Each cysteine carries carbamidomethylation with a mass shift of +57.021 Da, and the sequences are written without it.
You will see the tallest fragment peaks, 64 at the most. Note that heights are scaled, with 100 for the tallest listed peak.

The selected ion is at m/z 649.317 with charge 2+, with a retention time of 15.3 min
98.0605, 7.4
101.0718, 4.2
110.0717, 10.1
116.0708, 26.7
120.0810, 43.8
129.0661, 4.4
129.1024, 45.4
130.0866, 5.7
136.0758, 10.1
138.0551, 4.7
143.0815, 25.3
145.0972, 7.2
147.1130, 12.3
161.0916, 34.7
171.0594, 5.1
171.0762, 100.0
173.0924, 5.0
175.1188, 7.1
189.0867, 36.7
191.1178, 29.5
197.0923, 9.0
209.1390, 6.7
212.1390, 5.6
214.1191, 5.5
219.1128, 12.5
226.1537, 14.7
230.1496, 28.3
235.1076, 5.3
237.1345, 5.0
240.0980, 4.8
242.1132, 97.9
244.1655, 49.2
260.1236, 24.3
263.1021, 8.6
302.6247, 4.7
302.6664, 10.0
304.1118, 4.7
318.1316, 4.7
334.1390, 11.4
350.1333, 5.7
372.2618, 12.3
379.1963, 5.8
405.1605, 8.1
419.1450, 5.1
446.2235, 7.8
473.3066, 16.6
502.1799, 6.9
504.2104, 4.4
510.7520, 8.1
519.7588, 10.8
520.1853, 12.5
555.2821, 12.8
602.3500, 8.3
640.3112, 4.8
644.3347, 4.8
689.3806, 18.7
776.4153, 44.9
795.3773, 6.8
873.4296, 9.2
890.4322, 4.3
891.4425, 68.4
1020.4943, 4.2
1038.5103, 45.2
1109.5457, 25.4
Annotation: 120.0810 is immonium F | 129.1024 is y1-H2O | 130.0866 is y1-NH3 | 145.0972 is int(TA-CO) | 147.1130 is y1 | 161.0916 is a2 | 171.0762 is b2-H2O | 173.0924 is int(TA) | 189.0867 is b2 | 191.1178 is int(AF-CO) | 212.1390 is int(TK-H2O) | 219.1128 is int(AF) | 226.1537 is y2-H2O | 230.1496 is int(TK) | 235.1076 is int(FD-CO) | 242.1132 is b3-H2O | 244.1655 is y2 | 260.1236 is b3 | 263.1021 is int(FD) | 304.1118 is int(SSE) | 318.1316 is int(SET) | 334.1390 is int(AFD) | 350.1333 is int(FDS) | 372.2618 is y3 | 405.1605 is int(SSET) | 446.2235 is y8++ | 473.3066 is y4 | 504.2104 is b5-H2O | 510.7520 is y9-H2O++ | 519.7588 is y9++ | 555.2821 is y10++ | 602.3500 is y5 | 640.3112 is prec-H2O++ | 689.3806 is y6 | 776.4153 is y7 | 873.4296 is y8-H2O | 891.4425 is y8 | 1020.4943 is y9-H2O | 1038.5103 is y9 | 1109.5457 is y10
Putative IDs:
- STAFDSSETKPK - almost certain, 99%
Molecular formula: C55H88N14O22
Intensity explained: 82%
Bond coverage: 10 of 11
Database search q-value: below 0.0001
From protein: Galectin carbohydrate recognition domain (EmuJ_000226500, A0A087W1R9)
Position in protein: 1116-1127
Species: Echinococcus multilocularis
Stretches of unproven order: S1-T2

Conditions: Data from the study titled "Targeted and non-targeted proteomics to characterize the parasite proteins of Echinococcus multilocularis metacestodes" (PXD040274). The sample is from Echinococcus multilocularis. Recorded for this sample: material: metacestode vesicle tissue; method: nanoLC C18, Q Exactive, data-dependent label-free. The digesting enzyme was trypsin. For these spectra the fragmentation method was HCD.